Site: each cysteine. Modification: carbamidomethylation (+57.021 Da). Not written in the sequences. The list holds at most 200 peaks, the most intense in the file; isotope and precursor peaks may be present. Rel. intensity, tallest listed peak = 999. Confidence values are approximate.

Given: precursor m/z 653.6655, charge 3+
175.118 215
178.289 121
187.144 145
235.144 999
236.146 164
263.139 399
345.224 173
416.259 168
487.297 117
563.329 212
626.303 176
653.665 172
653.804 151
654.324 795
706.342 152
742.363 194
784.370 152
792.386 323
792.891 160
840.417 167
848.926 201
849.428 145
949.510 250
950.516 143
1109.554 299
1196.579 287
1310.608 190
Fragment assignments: [(175.118, "y1+"), (235.144, "a2+"), (236.146, "a2+ M+1"), (263.139, "b2+"), (345.224, "y3+"), (416.259, "y4+"), (563.329, "y5+"), (653.665, "prec+++"), (706.342, "y12++"), (792.386, "y14++"), (792.891, "y14++ M+1"), (840.417, "y15-NH3++"), (848.926, "y15++"), (849.428, "y15++ M+1"), (949.510, "y8+"), (950.516, "y8+ M+1"), (1109.554, "y9+"), (1196.579, "y10+"), (1310.608, "y11+")]
Assignment: YVITATNSCGSK(gg)FAAVR
Match confidence: 0.99
Formula: C84H135N25O27S; Order not shown by the fragments: Y1-V2, T4-A5, G10-K12, A15-V16

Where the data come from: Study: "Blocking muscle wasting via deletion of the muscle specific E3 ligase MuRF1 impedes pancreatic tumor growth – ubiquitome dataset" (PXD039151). Sample species: Mus musculus. The study asks whether the muscle-specific E3 ubiquitin ligase MuRF1 is required for muscle wasting caused by pancreatic cancer. Wild-type and MuRF1 knockout mice received orthotopic KPC pancreatic tumor cells or saline (sham), and tibialis anterior muscles were collected over tumor progression. This dataset covers the ubiquitinome, measured on pooled muscle samples per group. Sample details: material: tibialis anterior muscle (pooled); extract: diGly (K-ε-GG) ubiquitin remnant peptide enrichment. Digested with trypsin. Acquisition: HCD on Orbitrap Fusion Lumos.